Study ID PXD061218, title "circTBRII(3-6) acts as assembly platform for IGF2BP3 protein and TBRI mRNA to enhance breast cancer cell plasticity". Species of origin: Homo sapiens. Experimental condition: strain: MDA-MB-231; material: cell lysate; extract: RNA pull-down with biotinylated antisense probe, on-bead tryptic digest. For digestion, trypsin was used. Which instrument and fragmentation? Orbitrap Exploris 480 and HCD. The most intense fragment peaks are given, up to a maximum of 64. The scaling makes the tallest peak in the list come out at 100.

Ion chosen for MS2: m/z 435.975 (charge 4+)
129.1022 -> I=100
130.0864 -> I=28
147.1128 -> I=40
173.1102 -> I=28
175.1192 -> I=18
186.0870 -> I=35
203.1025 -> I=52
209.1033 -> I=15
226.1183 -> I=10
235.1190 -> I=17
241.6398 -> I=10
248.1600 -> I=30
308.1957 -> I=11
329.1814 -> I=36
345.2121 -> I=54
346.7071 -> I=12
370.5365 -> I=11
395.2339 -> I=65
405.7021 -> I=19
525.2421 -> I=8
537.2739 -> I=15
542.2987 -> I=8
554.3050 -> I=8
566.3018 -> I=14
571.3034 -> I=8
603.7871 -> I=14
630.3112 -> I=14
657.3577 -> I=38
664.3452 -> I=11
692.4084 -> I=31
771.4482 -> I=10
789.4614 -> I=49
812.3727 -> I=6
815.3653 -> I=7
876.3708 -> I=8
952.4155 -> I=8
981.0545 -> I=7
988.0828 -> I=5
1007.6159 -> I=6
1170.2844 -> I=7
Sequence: NGNKSDQAHPPIHPTK 0.99
Formula: C74H117N25O24 | Theoretical neutral mass: 1739.8703 Da | Explained intensity: 64% | Bonds covered: 8 of 15 | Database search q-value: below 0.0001 | Protein: DNA topoisomerase 3-alpha (TOP3A, Q13472) | Position in protein: 406-421 | Organism: Homo sapiens | Measured neutral mass: 1739.871 Da
Explained peaks: 147.1128 y1; 248.1600 y2; 345.2121 y3; 173.1102 y3 2+; 241.6398 y4 2+; 692.4084 y6; 346.7071 y6 2+; 789.4614 y7; 395.2339 y7 2+; 664.3452 y12 2+; 815.3653 b8; 952.4155 b9; 525.2421 b10 2+; 630.3112 b12 2+; 129.1022 y1-H2O; 130.0864 y1-NH3; 771.4482 y7-H2O; 554.3050 y10-H2O 2+; 209.1033 internal AH; 235.1190 internal HP; 308.1957 internal PPI